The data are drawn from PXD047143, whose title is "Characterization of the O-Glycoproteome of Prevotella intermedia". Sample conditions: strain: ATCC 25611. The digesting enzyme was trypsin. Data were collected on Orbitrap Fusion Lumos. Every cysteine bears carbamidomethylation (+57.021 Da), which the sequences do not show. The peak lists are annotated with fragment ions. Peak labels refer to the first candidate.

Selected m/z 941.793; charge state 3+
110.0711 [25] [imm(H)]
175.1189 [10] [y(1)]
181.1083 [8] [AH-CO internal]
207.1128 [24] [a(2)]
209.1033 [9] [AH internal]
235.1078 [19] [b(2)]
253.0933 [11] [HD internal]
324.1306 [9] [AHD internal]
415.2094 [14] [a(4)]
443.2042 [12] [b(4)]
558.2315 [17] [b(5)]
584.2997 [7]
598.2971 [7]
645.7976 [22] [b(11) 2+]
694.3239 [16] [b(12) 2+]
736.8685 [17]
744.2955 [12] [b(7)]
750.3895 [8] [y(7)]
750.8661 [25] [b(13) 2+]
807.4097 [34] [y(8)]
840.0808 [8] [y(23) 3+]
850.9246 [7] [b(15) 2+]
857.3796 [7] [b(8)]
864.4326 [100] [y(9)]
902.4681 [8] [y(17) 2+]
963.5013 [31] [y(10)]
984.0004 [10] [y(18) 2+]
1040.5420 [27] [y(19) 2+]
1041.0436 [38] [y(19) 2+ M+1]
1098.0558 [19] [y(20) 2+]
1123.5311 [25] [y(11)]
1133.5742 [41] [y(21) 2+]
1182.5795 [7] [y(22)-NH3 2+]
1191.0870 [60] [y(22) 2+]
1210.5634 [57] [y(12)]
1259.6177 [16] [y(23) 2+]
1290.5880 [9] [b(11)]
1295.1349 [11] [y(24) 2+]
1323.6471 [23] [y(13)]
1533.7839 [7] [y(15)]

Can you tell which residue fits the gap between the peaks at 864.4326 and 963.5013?
Gap 99.0687: valine (V), residue mass 99.0684.

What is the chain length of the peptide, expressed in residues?
Peptide length = 26 residues.

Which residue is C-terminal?
Arginine [R].

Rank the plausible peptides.
1. SFAHDADLYRNPLLSCVGGGSVNFAR | 0.99